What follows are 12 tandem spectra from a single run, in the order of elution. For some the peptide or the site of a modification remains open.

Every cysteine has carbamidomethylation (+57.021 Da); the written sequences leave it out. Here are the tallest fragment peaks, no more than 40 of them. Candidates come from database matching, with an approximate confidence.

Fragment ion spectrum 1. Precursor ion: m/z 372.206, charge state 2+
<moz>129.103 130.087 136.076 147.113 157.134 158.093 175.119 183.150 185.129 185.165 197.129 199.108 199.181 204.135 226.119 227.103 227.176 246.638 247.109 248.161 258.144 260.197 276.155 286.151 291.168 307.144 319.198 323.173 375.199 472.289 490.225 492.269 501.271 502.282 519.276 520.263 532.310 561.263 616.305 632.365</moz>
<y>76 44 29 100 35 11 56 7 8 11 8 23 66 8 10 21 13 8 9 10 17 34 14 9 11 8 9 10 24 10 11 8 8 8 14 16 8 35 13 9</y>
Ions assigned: nothing assigned
Matches: none found

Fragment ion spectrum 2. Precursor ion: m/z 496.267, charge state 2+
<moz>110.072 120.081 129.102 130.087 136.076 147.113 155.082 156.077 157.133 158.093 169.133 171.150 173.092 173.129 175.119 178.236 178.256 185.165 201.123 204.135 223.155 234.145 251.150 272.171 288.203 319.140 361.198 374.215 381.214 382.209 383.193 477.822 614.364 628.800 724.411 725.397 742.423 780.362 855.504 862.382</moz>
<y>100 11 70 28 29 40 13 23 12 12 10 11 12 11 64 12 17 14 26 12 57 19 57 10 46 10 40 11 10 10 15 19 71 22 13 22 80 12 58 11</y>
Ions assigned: nothing assigned
Matches: unidentified

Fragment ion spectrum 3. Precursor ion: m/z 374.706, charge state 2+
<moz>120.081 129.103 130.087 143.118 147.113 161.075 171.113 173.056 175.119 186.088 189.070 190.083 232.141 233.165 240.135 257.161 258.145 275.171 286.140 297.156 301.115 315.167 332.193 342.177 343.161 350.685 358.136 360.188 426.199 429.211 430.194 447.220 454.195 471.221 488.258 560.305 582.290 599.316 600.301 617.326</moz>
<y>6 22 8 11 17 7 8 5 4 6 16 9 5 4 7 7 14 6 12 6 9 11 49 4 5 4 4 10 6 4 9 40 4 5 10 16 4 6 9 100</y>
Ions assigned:
| m/z | ion |
|---|---|
| 175.119 | y1 +R |
| 232.141 | y2 +G |
| 488.258 | y5 +AGQ |
| 332.193 | b3 +FLA |
| 233.165 | a2 |
| 120.081 | Imm-F |
Matches:
1) FLAGQGR - 35%

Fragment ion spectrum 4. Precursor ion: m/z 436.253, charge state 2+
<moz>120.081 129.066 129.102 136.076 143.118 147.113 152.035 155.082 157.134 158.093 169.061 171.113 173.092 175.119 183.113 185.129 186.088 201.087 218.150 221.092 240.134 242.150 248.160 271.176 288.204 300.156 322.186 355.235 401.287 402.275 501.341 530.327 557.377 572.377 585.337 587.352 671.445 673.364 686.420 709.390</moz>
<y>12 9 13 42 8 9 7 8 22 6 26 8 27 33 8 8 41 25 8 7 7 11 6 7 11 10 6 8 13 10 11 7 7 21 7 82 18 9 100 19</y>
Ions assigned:
| m/z | ion |
|---|---|
| 175.119 | y1 +R |
| 288.204 | y2 +L |
| 401.287 | y3 +I |
| 530.327 | y4 +E |
| 587.352 | y5 +G |
| 686.420 | y6 +V |
| 186.088 | b2 +GQ |
| 271.176 | y2-NH3 |
| 169.061 | b2-NH3 |
| 158.093 | a2 |
| 300.156 | internal GEI |
Matches:
1) GQVGEILR - 98%
Intensity explained: 48%

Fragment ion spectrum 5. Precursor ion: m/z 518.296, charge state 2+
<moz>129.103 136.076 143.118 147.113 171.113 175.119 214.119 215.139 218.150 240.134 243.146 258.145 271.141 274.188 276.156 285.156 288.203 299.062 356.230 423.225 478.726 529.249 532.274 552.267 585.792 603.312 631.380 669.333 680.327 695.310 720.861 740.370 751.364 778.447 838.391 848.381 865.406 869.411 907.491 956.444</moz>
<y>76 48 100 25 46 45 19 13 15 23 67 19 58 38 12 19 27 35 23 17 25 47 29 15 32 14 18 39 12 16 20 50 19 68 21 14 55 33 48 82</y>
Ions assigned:
| m/z | ion |
|---|---|
| 175.119 | y1 +R |
| 288.203 | y2 +I |
| 631.380 | y5 +ITE |
| 778.447 | y6 +F |
| 907.491 | y7 +E |
| 258.145 | b2 +KE |
| 240.134 | b2-H2O |
Matches:
1) KEFITEIR - 90%
Intensity explained: 18%

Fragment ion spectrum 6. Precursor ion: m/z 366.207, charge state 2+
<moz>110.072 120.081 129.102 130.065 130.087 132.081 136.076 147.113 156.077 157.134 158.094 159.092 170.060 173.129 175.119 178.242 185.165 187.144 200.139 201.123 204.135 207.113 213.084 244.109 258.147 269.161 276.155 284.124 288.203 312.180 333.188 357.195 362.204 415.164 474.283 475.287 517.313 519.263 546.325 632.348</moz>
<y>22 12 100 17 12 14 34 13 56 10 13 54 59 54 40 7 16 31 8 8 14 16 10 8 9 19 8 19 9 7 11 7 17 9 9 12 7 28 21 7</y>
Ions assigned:
| m/z | ion |
|---|---|
| 175.119 | y1 +R |
| 632.348 | y6 |
| 201.123 | b2 +VT |
| 158.094 | y1-NH3 |
| 173.129 | a2 |
| 357.195 | prec-H2O²⁺ |
Matches:
1) VTDLAGR - 30%
2) VIGESAR - 10%

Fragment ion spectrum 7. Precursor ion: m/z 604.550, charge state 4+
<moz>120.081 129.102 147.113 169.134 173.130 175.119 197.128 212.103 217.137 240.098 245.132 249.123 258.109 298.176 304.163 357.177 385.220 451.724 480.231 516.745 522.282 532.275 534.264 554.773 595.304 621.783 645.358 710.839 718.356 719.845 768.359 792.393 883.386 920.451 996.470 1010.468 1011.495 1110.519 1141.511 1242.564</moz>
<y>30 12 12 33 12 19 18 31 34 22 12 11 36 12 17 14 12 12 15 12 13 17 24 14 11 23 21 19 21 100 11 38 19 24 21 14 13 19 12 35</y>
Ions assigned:
| m/z | ion |
|---|---|
| 147.113 | y1 +K |
| 245.132 | b2 +ML |
| 129.102 | y1-H2O |
| 768.359 | b14-H2O²⁺ |
| 217.137 | a2 |
| 120.081 | Imm-F |
Matches:
1) MLFEADLHTHTVASGHAYSTVK - 45%
Probable second peptide in the scan: AAFQM[Oxidation]IEEVR, charge 2, m/z 605.30; its peaks: y1 175.119, y4 532.275, y5 645.358, y6 792.393, y7 920.451

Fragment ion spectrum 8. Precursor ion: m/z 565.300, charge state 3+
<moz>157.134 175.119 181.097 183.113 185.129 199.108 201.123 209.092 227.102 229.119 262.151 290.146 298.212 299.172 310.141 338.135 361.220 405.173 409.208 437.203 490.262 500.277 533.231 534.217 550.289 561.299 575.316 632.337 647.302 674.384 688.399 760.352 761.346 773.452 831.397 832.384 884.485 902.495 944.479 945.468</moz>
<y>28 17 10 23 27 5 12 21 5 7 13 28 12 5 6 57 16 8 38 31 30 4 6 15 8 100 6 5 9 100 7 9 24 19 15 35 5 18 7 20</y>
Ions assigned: nothing assigned
Matches: unassigned

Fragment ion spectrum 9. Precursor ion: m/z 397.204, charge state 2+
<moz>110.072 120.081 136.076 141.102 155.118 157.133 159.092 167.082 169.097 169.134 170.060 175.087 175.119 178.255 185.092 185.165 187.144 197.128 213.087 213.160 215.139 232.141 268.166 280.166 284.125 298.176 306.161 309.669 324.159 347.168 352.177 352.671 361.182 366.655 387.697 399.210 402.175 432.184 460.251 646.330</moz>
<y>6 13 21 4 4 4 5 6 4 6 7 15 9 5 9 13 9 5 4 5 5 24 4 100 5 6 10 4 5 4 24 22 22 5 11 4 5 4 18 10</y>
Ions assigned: nothing assigned
Matches: none found

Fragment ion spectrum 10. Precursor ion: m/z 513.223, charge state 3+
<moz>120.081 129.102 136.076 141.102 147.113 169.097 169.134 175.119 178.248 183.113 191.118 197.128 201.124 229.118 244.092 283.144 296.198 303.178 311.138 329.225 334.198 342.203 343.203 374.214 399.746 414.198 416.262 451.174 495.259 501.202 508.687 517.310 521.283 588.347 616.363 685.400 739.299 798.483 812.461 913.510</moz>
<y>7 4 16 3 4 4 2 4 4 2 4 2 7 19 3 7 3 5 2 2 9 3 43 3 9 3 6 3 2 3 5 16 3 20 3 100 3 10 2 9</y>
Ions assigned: nothing assigned
Matches: no reliable match
Several fragments fit a peptide of similar m/z: LDLPATLAGR, charge 2, m/z 513.80; its peaks: y1 175.119, b2 229.118, y3 303.178, b3 342.203, y4 416.262, y5 517.310, y6 588.347, y7 685.400, y8 798.483, y9 913.510

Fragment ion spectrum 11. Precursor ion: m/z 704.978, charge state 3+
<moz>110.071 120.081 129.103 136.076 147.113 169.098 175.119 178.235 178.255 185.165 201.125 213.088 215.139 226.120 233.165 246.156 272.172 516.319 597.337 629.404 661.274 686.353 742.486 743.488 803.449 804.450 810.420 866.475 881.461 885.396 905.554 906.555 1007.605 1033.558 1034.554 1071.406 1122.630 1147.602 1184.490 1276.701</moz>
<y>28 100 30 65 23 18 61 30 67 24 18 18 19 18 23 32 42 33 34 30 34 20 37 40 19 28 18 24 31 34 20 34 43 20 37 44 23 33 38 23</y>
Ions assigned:
| m/z | ion |
|---|---|
| 175.119 | y1 +R |
| 246.156 | y2 +A |
| 1071.406 | y8 |
| 1184.490 | y9 +I |
| 661.274 | y10²⁺ +H |
| 885.396 | y14²⁺ |
| 110.071 | Imm-H |
| 120.081 | Imm-F |
| 136.076 | Imm-Y |
Matches:
1) DDIFTSIHIEEYECDAR - 90%
Intensity explained: 33%

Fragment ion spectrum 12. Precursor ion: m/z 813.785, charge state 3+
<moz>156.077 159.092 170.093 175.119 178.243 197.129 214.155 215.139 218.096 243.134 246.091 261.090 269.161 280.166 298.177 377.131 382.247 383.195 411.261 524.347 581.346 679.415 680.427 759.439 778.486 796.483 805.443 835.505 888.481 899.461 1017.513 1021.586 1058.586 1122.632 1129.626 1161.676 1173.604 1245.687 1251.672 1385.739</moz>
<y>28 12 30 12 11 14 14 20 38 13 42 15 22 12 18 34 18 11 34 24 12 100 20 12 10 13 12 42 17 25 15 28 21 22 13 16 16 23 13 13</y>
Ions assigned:
| m/z | ion |
|---|---|
| 175.119 | y1 +R |
| 1122.632 | b9 |
| 1058.586 | b19-H2O²⁺ |
Matches:
1) QQLQRNLQLTTAALLEALQMR - 25%
2) SGVEVIGVTPEPLPHLIEALVNR - 10%
Probable second peptide in the scan: QIAANAGLEGSVIVER, charge 2, m/z 813.95; its peaks: y7 759.439, y8 888.481, y11 1129.626, y14 1385.739

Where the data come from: Taxon: Moorella thermoacetica ATCC 39073. Sample details: strain: ATCC 39073. The protease used was trypsin. The peptide ions were fragmented by HCD; the mass spectrometer was Orbitrap Fusion Lumos.